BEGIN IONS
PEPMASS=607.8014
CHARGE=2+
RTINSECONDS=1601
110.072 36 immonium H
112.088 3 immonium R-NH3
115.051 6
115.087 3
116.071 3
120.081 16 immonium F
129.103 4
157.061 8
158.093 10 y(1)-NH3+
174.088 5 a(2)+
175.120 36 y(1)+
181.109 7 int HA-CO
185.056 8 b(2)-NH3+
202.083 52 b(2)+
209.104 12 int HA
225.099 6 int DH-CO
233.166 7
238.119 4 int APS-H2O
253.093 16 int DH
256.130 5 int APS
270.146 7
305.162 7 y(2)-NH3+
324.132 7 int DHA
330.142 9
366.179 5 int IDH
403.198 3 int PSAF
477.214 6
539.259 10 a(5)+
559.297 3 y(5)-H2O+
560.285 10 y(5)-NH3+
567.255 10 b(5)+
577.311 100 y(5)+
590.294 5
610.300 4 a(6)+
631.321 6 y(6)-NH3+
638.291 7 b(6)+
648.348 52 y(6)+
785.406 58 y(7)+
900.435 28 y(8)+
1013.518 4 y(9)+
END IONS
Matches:
* SNIDHAPSAFR (firm)
Formula: C52H79N17O17
Mass error: +3.5 ppm
Backbone bonds with an ion: 6 of 10
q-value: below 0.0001
Protein: Pyruvate:ferredoxin (Flavodoxin) oxidoreductase (HMPREF9195_00206, A0AA87NRN2)
Observed mass: 1213.588 Da

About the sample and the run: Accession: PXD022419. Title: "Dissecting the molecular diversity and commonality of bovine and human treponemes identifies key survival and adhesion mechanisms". Conditions of this sample: material: cell pellet. The protease here was trypsin. For these measurements the instrument was Q Exactive.